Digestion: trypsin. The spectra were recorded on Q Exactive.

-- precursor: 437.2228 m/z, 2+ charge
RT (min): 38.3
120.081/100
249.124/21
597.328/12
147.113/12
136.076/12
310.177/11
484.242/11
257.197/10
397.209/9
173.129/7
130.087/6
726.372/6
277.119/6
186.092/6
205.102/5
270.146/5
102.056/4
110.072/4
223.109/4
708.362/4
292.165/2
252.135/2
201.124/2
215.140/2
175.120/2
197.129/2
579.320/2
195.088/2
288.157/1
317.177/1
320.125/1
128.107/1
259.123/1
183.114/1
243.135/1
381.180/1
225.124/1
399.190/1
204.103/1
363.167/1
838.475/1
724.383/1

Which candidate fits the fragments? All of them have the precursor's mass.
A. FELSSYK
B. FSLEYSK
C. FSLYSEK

Choice A (FELSSYK).

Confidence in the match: 99%
What each peak is: y1 147.113; y2 310.177; y3 397.209; y4 484.242; y5 597.328; y6 726.372; b2 277.119; y1-NH3 130.087; y2-H2O 292.165; y5-H2O 579.320; y6-H2O 708.362; a2 249.124; internal LS-CO 173.129; internal LS-H2O 183.114; internal LS 201.124; internal EL-CO 215.140; internal EL-H2O 225.124; internal EL 243.135; internal LSS-H2O 270.146; internal LSS 288.157; imm(E) 102.056; imm(F) 120.081; imm(Y) 136.076